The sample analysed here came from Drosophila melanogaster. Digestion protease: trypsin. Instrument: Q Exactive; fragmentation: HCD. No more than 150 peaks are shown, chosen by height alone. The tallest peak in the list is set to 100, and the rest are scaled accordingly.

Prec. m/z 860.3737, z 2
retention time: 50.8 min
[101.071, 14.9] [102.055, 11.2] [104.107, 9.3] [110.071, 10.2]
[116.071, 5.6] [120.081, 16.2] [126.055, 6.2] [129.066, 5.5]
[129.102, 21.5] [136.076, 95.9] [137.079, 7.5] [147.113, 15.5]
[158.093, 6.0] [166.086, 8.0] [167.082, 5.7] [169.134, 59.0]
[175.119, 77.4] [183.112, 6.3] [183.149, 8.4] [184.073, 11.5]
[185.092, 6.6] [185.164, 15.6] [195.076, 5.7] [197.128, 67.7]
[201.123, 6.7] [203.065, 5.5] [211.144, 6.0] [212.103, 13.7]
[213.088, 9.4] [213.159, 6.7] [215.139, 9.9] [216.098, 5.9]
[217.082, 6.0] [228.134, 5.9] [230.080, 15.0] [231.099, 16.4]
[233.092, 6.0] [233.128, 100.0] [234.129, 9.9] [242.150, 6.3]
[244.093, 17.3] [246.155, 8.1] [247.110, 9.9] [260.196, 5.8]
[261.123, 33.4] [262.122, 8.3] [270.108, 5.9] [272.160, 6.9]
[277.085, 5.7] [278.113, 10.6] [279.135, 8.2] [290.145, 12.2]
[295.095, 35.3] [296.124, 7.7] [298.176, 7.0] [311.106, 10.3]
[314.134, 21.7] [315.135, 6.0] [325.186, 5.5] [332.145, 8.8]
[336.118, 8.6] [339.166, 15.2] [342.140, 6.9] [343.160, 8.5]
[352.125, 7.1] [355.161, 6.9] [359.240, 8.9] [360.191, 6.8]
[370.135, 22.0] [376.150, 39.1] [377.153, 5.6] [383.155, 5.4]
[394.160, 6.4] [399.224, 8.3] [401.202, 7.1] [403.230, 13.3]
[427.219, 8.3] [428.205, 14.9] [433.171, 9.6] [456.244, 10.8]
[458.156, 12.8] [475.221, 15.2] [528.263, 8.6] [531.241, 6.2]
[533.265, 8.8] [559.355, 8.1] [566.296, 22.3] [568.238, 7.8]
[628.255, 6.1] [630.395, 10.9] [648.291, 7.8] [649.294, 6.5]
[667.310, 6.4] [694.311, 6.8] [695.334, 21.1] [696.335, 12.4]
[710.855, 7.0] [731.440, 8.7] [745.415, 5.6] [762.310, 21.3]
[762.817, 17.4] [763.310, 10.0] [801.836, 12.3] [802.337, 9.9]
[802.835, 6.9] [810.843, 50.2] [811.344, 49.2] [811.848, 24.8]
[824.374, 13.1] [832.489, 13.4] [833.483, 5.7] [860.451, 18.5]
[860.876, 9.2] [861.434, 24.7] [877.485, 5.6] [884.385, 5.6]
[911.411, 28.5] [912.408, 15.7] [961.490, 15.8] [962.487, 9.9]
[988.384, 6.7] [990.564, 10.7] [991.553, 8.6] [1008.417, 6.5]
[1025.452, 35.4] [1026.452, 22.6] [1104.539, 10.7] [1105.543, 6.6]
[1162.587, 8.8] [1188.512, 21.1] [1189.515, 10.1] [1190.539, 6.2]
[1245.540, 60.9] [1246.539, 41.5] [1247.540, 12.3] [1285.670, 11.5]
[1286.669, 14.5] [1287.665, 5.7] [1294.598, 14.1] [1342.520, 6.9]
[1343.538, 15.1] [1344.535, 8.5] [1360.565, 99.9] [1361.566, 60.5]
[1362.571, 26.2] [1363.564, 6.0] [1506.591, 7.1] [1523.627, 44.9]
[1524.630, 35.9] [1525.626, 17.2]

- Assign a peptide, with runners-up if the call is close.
  1) VPYN[+0.9840]GYNSEEYLDR 90%

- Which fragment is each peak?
  int PY-CO = 233.128; y11 = 1360.565; Y immonium = 136.076; y1 = 175.119; b2 = 197.128; y10 = 1245.540; y11 M+1 = 1361.566; a2 = 169.134; y13++ = 810.843; y13++ M+1 = 811.344; y12 = 1523.627; y10 M+1 = 1246.539; int PYN[+0.9840] = 376.150; y12 M+1 = 1524.630; y8 = 1025.452; int PY = 261.123; y7 = 911.411; y11 M+2 = 1362.571; y13++ M+2 = 811.848; y8 M+1 = 1026.452; y4 = 566.296; y12++ = 762.310; y9 = 1188.512; y5 = 695.334; y12++ M+1 = 762.817; y12 M+2 = 1525.626; y7 M+1 = 912.408; b4 = 475.221; y11-NH3 = 1343.538; y3 = 403.230; y6 = 824.374; y5 M+1 = 696.335; y13-H2O++ = 801.836; y10 M+2 = 1247.540; y2 = 290.145; E immonium = 102.055; int YN = 278.113; y9 M+1 = 1189.515; y13-H2O++ M+1 = 802.337; int PYN[+0.9840]G = 433.171; int YN[+0.9840]G = 336.118; y11-NH3 M+1 = 1344.535; Y immonium M+1 = 137.079; y12-NH3 = 1506.591; y13-H2O++ M+2 = 802.835; b3 = 360.191; y8-NH3 = 1008.417; y11 M+3 = 1363.564; int SE = 217.082; y1-NH3 = 158.093; int PYN[+0.9840] M+1 = 377.153

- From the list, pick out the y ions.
  y1, y2, y3, y4, y5, y6, y7, y8, y9, y10, y11, y12 and y13.

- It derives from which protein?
  cyclin-dependent kinase (Eip63E, M9PE01), residues 78 to 91; the same sequence is also encoded elsewhere (other genes: 2).